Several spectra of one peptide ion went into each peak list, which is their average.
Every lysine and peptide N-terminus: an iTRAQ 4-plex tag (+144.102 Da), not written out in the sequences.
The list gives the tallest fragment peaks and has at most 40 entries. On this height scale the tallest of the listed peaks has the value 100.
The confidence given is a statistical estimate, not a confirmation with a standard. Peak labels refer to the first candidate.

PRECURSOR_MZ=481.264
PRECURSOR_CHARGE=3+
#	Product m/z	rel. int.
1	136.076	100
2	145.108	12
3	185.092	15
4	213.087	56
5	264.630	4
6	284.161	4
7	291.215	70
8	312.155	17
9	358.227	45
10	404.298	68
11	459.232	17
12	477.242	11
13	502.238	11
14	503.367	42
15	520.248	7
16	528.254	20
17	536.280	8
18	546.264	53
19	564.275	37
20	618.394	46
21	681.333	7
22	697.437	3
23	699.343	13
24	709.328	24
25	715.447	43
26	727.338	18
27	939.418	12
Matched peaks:
immonium Y	136.08
cleaved tag	145.11
int. PD-CO	185.09
int. PD	213.09
y1	291.22
int. PDV	312.16
y5^2+	358.23
y2	404.30
b4-H2O	459.23
b4	477.24
y3	503.37
a5	536.28
b5-H2O	546.26
b5	564.28
y4	618.39
y5-H2O	697.44
a6	699.34
b6-H2O	709.33
y5	715.45
b6	727.34
b8	939.42
Peptide call: SSGTSYPDVLK [high, 99%]
Modifications: only the fixed ones | Chemical formula: C58[13C]6H104N14[15N]2O21 | Calculated monoisotopic mass: 1440.7704 Da | Bonds covered: 7 of 10

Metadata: The sample is from Plasmodium falciparum. MS2 fragmentation method: HCD.